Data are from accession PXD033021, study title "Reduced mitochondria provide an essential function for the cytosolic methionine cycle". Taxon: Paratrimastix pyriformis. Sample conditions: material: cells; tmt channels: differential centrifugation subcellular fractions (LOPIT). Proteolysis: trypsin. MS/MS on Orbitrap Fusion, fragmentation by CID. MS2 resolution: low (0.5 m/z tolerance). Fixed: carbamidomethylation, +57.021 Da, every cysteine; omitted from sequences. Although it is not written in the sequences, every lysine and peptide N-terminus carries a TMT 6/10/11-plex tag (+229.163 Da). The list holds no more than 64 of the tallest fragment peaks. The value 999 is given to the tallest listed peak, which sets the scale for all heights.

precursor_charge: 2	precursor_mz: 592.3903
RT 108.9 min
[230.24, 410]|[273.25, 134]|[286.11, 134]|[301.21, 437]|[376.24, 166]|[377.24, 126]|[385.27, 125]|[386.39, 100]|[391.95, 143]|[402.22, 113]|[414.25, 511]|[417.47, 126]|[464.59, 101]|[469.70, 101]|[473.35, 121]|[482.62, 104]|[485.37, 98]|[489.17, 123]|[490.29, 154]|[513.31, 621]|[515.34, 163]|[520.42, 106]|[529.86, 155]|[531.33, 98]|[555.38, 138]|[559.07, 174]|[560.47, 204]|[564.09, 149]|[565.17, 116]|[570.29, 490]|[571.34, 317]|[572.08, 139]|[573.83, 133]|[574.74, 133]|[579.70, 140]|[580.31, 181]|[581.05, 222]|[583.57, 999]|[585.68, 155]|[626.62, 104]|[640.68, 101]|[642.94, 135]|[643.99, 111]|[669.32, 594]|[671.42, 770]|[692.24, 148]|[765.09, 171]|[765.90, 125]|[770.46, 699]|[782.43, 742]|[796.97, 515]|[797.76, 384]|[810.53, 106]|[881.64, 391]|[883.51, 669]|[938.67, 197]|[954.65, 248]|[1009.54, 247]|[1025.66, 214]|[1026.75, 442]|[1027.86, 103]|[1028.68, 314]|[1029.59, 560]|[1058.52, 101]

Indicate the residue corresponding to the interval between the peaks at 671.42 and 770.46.
Peak-to-peak difference 99.04; matches valine (V), residue mass 99.07.

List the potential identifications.
ALVGVLVGAR
Certainty: 99%
Competing matches: -

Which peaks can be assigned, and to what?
{"y4+": 402.22, "y5+": 515.34, "y7+": 671.42, "y8+": 770.46, "y9+": 883.51, "b1+": 301.21, "b2+": 414.25, "b3+": 513.31, "b4+": 570.29, "b5+": 669.32, "b6+": 782.43, "b7+": 881.64, "b8+": 938.67, "b9+": 1009.54, "y3-NH3+": 286.11, "a1+": 273.25, "a3+": 485.37, "prec-H2O++": 583.57}

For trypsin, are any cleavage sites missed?
No site was missed.

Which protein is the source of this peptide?
Nucleolar protein 56 (PAPYR_10545, A0ABQ8UBD6), residues 1113 to 1122.

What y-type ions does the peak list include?
y4, y5, y7, y8 and y9.

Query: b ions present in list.
b1, b2, b3, b4, b5, b6, b7, b8 and b9.